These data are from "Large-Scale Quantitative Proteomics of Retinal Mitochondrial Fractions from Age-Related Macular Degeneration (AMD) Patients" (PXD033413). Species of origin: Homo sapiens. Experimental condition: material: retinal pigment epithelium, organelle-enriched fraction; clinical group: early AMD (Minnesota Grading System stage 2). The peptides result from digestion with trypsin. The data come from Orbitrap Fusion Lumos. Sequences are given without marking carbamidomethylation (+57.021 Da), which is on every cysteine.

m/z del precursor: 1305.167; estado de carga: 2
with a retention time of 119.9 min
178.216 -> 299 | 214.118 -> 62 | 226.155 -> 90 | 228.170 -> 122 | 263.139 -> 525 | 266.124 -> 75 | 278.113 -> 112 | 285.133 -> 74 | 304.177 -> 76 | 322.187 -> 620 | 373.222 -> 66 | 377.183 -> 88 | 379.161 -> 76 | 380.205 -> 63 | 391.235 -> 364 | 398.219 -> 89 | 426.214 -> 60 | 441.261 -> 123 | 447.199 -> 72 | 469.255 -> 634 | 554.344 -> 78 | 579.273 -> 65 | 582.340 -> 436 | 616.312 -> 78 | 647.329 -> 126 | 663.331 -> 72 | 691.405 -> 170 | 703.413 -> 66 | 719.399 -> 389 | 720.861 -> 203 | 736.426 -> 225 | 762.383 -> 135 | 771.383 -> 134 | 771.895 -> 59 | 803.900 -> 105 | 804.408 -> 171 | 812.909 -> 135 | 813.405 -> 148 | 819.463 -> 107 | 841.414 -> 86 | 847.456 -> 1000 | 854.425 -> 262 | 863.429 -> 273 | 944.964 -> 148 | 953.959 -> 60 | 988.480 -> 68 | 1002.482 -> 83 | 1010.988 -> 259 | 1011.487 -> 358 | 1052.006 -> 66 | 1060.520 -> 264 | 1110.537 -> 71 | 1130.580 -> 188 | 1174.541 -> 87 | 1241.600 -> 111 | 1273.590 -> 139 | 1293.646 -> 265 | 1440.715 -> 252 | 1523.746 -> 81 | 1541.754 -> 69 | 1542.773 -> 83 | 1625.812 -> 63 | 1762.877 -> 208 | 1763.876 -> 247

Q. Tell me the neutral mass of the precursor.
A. It comes to 2608.319 Da, via (m/z − 1.00728) × 2.

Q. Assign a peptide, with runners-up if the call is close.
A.
  AIHFIHQPWYFTTTYNVVKPF - high, 99%

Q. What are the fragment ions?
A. 847.456 (b_7), 469.255 (b_4), 322.187 (b_3), 263.139 (y_2), 582.340 (b_5), 719.399 (b_6), 391.235 (y_3), 1011.487 (b_16++ 13C), 863.429 (b_14-H2O++), 1293.646 (b_10), 1060.520 (b_17++), 1010.988 (b_16++), 1440.715 (b_11), 1763.876 (y_14 13C), 1762.877 (y_14), 720.861 (b_11++), 1130.580 (b_9), 691.405 (a_6), 944.964 (b_15-H2O++), 813.405 (b_13-NH3++), 762.383 (b_12-H2O++), 812.909 (b_13-H2O++), 771.383 (b_12++), 647.329 (b_10++), 441.261 (a_4), 228.170 (internal VK), 278.113 (internal YN), 819.463 (a_7), 226.155 (internal KP), 398.219 (internal IHF), 377.183 (internal YNV), 1002.482 (b_16-NH3++), 1523.746 (b_12-H2O), 554.344 (a_5), 304.177 (b_3-H2O), 379.161 (internal TYN), 266.124 (internal HQ), 285.133 (internal HF), 447.199 (internal PWY), 1541.754 (b_12), 373.222 (y_3-H2O), 703.413 (y_6), 1052.006 (b_17-NH3++), 214.118 (internal NV), 953.959 (b_15++)

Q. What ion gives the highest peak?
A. Peak m/z 847.456 -> b_7: the first 7 residues (AIHFIHQ), charge 1+.